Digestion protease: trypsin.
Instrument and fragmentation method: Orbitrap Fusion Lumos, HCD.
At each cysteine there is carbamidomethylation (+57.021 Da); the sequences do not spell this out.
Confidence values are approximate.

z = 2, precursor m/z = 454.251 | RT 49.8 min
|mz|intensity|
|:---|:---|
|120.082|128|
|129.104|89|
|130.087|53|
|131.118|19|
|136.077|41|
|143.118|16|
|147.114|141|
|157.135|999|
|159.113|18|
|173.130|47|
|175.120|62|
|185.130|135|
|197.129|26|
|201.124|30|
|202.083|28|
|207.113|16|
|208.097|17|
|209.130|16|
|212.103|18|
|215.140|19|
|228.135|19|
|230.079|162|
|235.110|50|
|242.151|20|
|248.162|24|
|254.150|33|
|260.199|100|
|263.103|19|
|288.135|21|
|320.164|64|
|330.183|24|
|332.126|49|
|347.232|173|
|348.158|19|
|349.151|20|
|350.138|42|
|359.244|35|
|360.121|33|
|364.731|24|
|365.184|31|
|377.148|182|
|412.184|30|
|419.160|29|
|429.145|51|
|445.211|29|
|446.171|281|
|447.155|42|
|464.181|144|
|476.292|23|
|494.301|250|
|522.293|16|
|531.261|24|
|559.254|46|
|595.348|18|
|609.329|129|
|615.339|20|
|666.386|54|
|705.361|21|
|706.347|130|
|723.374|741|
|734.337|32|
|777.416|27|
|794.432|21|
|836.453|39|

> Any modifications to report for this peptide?
The answer is no.

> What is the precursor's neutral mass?
From (m/z − 1.00728) × 2 we get 906.487 Da.

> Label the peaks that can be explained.
m/z 147.114: y1
m/z 260.199: y2
m/z 347.232: y3
m/z 494.301: y4
m/z 609.329: y5
m/z 723.374: y6
m/z 836.453: y7
m/z 185.130: b2
m/z 129.104: y1-H2O
m/z 130.087: y1-NH3
m/z 476.292: y4-H2O
m/z 705.361: y6-H2O
m/z 706.347: y6-NH3
m/z 157.135: a2
m/z 173.130: internal SI-CO
m/z 201.124: internal SI
m/z 202.083: internal ND-CO
m/z 207.113: internal FS-CO
m/z 228.135: internal IN
m/z 230.079: internal ND
m/z 235.110: internal FS
m/z 263.103: internal DF
m/z 332.126: internal DFS-H2O
m/z 350.138: internal DFS
m/z 377.148: internal NDF
m/z 464.181: internal NDFS
m/z 120.082: imm F

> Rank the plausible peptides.
- AINDFSIK (almost certain)

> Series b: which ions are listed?
b2.